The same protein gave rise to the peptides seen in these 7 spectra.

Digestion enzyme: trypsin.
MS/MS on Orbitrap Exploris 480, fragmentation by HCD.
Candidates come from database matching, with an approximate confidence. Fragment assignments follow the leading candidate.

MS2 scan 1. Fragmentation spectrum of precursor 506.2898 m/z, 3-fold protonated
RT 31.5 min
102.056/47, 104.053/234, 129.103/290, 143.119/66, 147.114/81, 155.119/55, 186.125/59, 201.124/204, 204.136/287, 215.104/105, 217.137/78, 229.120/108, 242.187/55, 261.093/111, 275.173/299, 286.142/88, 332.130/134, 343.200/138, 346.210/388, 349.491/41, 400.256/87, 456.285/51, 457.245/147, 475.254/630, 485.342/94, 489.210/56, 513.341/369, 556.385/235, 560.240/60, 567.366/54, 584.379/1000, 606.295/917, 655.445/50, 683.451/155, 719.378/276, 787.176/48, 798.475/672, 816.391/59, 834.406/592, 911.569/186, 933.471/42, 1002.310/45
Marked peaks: [(147.114, "y1 +K"), (204.136, "y2 +G"), (275.173, "y3 +A"), (346.210, "y4 +A"), (475.254, "y5 +E"), (606.295, "y6 +M"), (719.378, "y7 +L"), (834.406, "y8 +D"), (933.471, "y9 +V"), (242.187, "b2 +KI"), (400.256, "b4 +TG"), (513.341, "b5 +L"), (584.379, "b6 +A"), (683.451, "b7 +V"), (798.475, "b8 +D"), (911.569, "b9 +L"), (456.285, "b9^2"), (129.103, "y1-H2O"), (186.125, "y2-H2O"), (457.245, "y5-H2O"), (816.391, "y8-H2O"), (556.385, "a6"), (201.124, "internal-DL-CO"), (215.104, "internal-VD"), (229.120, "internal-DL"), (261.093, "internal-ME"), (286.142, "internal-AVD"), (332.130, "internal-MEA"), (343.200, "internal-TGLA"), (102.056, "imm(E)"), (104.053, "imm(M)")]
Best hit: KITGLAVDLMEAAGK - 99%

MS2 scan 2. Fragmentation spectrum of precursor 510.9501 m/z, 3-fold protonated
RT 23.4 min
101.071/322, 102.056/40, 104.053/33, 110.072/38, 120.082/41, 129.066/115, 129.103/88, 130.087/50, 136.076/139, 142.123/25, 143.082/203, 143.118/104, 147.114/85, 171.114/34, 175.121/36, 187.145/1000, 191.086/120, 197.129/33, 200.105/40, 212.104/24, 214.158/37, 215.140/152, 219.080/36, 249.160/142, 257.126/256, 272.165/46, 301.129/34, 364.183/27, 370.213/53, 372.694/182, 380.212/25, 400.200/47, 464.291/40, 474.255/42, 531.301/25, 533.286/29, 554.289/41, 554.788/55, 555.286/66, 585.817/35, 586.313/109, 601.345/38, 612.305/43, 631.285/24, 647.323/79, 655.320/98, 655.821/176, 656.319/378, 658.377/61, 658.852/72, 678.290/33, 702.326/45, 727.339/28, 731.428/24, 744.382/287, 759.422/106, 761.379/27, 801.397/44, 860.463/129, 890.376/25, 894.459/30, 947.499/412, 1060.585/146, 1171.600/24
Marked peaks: [(147.114, "y1 +K"), (464.291, "y4 +FAV"), (601.345, "y5 +H"), (658.377, "y6 +G"), (759.422, "y7 +T"), (380.212, "y7^2"), (860.463, "y8 +T"), (947.499, "y9 +S"), (474.255, "y9^2"), (1060.585, "y10 +I"), (658.852, "y13^2 +GAQ"), (215.140, "b2 +TL"), (272.165, "b3 +G"), (129.103, "y1-H2O"), (130.087, "y1-NH3"), (1171.600, "y11-NH3"), (585.817, "y11-H2O^2"), (586.313, "y11-NH3^2"), (197.129, "b2-H2O"), (187.145, "a2"), (129.066, "internal-GA"), (143.118, "internal-LG-CO"), (171.114, "internal-LG"), (200.105, "internal-AQ"), (257.126, "internal-GAQ"), (370.213, "internal-LGAQ"), (101.071, "imm(Q)"), (110.072, "imm(H)"), (120.082, "imm(F)")]
Best hit: TLGAQISTTGHFAVK - 99%

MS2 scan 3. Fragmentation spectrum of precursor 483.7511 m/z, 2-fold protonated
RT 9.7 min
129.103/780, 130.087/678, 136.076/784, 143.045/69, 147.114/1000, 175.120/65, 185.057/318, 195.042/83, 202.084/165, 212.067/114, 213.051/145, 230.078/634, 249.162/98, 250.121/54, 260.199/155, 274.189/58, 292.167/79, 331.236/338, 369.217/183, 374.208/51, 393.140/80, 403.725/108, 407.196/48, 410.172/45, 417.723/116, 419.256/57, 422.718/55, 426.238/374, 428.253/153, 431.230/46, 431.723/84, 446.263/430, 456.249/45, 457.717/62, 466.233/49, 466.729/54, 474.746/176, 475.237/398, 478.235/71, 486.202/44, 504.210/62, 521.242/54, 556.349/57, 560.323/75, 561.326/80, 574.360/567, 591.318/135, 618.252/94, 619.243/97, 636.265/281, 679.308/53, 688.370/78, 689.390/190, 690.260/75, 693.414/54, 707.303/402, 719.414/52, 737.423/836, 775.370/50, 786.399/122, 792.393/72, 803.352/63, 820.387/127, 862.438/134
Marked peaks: [(147.114, "y1 +K"), (260.199, "y2 +L"), (331.236, "y3 +A"), (446.263, "y4 +D"), (574.360, "y5 +K"), (737.423, "y6 +Y"), (369.217, "y6^2"), (426.238, "y7^2 +N"), (230.078, "b2 +DN"), (393.140, "b3 +Y"), (521.242, "b4 +K"), (636.265, "b5 +D"), (707.303, "b6 +A"), (820.387, "b7 +L"), (129.103, "y1-H2O"), (130.087, "y1-NH3"), (428.253, "y4-H2O"), (556.349, "y5-H2O"), (719.414, "y6-H2O"), (417.723, "y7-NH3^2"), (212.067, "b2-H2O"), (213.051, "b2-NH3"), (504.210, "b4-NH3"), (618.252, "b5-H2O"), (619.243, "b5-NH3"), (202.084, "a2"), (679.308, "a6"), (792.393, "a7"), (474.746, "prec-H2O^2"), (475.237, "prec-NH3^2"), (292.167, "internal-YK"), (407.196, "internal-YKD"), (478.235, "internal-YKDA"), (136.076, "imm(Y)")]
Best hit: DNYKDALK - 99%

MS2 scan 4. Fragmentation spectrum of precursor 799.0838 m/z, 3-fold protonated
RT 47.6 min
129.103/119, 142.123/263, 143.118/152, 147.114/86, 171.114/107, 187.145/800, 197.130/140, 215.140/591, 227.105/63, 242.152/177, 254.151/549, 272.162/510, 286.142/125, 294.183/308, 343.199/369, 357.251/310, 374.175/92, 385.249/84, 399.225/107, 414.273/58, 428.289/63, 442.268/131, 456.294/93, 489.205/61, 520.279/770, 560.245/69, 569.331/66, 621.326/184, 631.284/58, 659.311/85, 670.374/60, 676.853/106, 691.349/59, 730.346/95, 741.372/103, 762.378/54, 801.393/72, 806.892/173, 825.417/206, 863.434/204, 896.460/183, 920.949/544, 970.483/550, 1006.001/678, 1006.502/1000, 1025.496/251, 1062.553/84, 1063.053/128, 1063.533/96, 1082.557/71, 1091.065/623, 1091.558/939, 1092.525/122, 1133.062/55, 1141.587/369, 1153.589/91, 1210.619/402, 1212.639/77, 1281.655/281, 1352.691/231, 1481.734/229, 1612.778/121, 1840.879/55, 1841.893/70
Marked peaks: [(147.114, "y1 +K"), (294.183, "y2 +F"), (520.279, "y4 +PE"), (621.326, "y5 +T"), (825.417, "y7 +GF"), (896.460, "y8 +A"), (1025.496, "y9 +E"), (1153.589, "y10 +K"), (1210.619, "y11 +G"), (1281.655, "y12 +A"), (1352.691, "y13 +A"), (676.853, "y13^2"), (1481.734, "y14 +E"), (741.372, "y14^2"), (1612.778, "y15 +M"), (806.892, "y15^2"), (863.434, "y16^2 +L"), (1840.879, "y17 +D"), (920.949, "y17^2"), (970.483, "y18^2 +V"), (1006.001, "y19^2 +A"), (1062.553, "y20^2 +L"), (1091.065, "y21^2 +G"), (1141.587, "y22^2 +T"), (215.140, "b2 +IT"), (272.162, "b3 +G"), (385.249, "b4 +L"), (670.374, "b7 +AVD"), (129.103, "y1-H2O"), (1133.062, "y22-NH3^2"), (197.130, "b2-H2O"), (254.151, "b3-H2O"), (187.145, "a2"), (357.251, "a4"), (143.118, "internal-GL-CO"), (171.114, "internal-GL"), (227.105, "internal-PE"), (242.152, "internal-GLA"), (286.142, "internal-AVD"), (343.199, "internal-TGLA"), (374.175, "internal-LME"), (399.225, "internal-LAVD"), (489.205, "internal-DLME"), (1006.502, "y19^2+i"), (1063.053, "y20^2+i"), (1091.558, "y21^2+i"), (1841.893, "y17+i")]
Best hit: ITGLAVDLMEAAGKEAGFTPEFK - 99%

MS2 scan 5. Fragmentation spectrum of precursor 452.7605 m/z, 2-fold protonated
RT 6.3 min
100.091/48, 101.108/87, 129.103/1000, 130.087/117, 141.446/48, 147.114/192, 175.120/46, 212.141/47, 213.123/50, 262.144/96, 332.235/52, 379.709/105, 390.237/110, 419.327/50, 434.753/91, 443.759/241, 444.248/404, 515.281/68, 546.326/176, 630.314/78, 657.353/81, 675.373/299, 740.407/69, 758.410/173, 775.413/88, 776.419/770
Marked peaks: [(147.114, "y1 +K"), (262.144, "y2 +D"), (390.237, "y3 +K"), (546.326, "y5 +GV"), (675.373, "y6 +E"), (776.419, "y7 +T"), (515.281, "b5"), (758.410, "b7 +KD"), (379.709, "b7^2"), (129.103, "y1-H2O"), (130.087, "y1-NH3"), (657.353, "y6-H2O"), (212.141, "b2-H2O"), (213.123, "b2-NH3"), (740.407, "b7-H2O"), (101.108, "a1"), (443.759, "prec-H2O^2"), (444.248, "prec-NH3^2")]
Best hit: KTEGVKDK - 99%

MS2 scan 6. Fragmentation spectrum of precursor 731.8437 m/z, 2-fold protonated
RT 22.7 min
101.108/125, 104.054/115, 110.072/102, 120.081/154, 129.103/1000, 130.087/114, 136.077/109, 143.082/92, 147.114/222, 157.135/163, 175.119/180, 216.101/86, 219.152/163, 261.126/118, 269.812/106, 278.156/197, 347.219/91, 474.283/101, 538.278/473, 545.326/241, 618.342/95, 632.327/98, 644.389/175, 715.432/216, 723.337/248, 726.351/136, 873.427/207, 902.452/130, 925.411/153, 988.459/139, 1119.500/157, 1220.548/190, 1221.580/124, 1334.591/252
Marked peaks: [(147.114, "y1 +K"), (278.156, "y2 +M"), (538.278, "y4 +PY"), (726.351, "y6 +ST"), (873.427, "y7 +F"), (988.459, "y8 +D"), (1119.500, "y9 +M"), (1220.548, "y10 +T"), (1334.591, "y11 +N"), (925.411, "b8"), (129.103, "y1-H2O"), (130.087, "y1-NH3"), (261.126, "y2-NH3"), (101.108, "a1"), (723.337, "prec-NH3^2"), (216.101, "internal-NT"), (104.054, "imm(M)"), (120.081, "imm(F)"), (136.077, "imm(Y)")]
Best hit: KNTMDFSTPYMK - 99%

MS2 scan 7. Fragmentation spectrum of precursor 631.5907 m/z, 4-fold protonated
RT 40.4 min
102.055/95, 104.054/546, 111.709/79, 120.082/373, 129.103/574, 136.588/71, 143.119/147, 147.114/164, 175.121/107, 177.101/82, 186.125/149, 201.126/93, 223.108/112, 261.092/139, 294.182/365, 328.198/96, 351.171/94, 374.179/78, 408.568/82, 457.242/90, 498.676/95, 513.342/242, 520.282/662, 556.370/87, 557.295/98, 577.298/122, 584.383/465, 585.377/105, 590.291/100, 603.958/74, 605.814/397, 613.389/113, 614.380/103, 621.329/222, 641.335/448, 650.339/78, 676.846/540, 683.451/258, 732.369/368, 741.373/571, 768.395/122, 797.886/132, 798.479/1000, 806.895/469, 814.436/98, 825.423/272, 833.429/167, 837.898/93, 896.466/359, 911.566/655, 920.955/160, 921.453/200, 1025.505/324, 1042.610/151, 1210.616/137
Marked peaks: [(147.114, "y1 +K"), (294.182, "y2 +F"), (520.282, "y4 +PE"), (621.329, "y5 +T"), (768.395, "y6 +F"), (825.423, "y7 +G"), (896.466, "y8 +A"), (1025.505, "y9 +E"), (577.298, "y10^2 +K"), (1210.616, "y11 +G"), (605.814, "y11^2"), (641.335, "y12^2 +A"), (676.846, "y13^2 +A"), (741.373, "y14^2 +E"), (806.895, "y15^2 +M"), (920.955, "y17^2 +DL"), (513.342, "b5"), (584.383, "b6 +A"), (683.451, "b7 +V"), (798.479, "b8 +D"), (911.566, "b9 +L"), (1042.610, "b10 +M"), (814.436, "b16^2"), (129.103, "y1-H2O"), (732.369, "y14-H2O^2"), (797.886, "y15-H2O^2"), (186.125, "internal-GK"), (261.092, "internal-ME"), (328.198, "internal-AAGK"), (374.179, "internal-LME"), (102.055, "imm(E)"), (104.054, "imm(M)"), (120.082, "imm(F)"), (921.453, "y17^2+i")]
Best hit: KITGLAVDLMEAAGKEAGFTPEFK - 99%

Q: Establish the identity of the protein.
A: Basic amino acid ABC transporter substrate-binding protein (C3Y92_06705, A0A4P6HIG6, Solidesulfovibrio carbinolicus).

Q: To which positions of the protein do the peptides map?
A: KITGLAVDLMEAAGK (43-57), KITGLAVDLMEAAGKEAGFTPEFK (43-66), ITGLAVDLMEAAGKEAGFTPEFK (44-66), KNTMDFSTPYMK (96-107), TLGAQISTTGHFAVK (130-144), KTEGVKDK (145-152), DNYKDALK (187-194).

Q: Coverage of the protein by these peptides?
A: Covered: 67 of 246 residues = 27%.